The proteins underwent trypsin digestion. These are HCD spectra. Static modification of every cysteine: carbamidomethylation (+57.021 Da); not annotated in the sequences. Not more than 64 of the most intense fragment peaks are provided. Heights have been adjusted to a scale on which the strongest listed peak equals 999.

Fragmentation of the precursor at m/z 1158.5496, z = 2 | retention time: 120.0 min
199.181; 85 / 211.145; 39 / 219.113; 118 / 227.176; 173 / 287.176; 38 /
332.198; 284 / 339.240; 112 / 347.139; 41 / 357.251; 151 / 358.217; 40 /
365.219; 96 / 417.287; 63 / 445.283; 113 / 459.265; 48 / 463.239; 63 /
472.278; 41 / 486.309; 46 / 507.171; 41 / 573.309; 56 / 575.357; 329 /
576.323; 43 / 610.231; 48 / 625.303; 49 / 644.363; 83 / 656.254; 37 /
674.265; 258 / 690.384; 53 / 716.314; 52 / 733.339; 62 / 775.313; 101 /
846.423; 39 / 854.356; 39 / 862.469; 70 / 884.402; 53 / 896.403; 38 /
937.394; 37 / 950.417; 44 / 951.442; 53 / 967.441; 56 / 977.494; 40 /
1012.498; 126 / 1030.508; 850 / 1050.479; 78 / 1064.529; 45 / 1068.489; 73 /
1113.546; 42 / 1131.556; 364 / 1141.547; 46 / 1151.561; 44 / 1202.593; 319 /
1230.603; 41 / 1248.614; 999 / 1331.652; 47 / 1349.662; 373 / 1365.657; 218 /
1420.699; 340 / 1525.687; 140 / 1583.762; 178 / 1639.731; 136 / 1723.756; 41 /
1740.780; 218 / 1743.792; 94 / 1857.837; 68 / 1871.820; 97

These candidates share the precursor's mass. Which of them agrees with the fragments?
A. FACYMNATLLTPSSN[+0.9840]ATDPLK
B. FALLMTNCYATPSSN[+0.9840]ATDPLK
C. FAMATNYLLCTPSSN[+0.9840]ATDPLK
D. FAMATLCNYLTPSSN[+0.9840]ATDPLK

Answer: B
b and y ions that find a matching peak: 8 for A, 18 for B, 8 for C and 8 for D.

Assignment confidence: very likely
Assigned peaks: internal-LL-CO (199.181) | internal-PL (211.145) | b2 (219.113) | internal-LL (227.176) | b3 (332.198) | y3-H2O (339.240) | internal-MTN (347.139) | y3 (357.251) | internal-LLM (358.217) | a4 (417.287) | b4 (445.283) | internal-LLMT (459.265) | y4 (472.278) | internal-MTNC (507.171) | b5 (576.323) | y6 (644.363) | y8 (846.423) | b8 (951.442) | y10-H2O (1012.498) | y10 (1030.508) | y11-H2O (1113.546) | y11 (1131.556) | y12 (1202.593) | y13 (1365.657) | y14 (1525.687) | y15 (1639.731) | y16-NH3 (1723.756) | y16 (1740.780) | b16 (1743.792) | y17 (1871.820)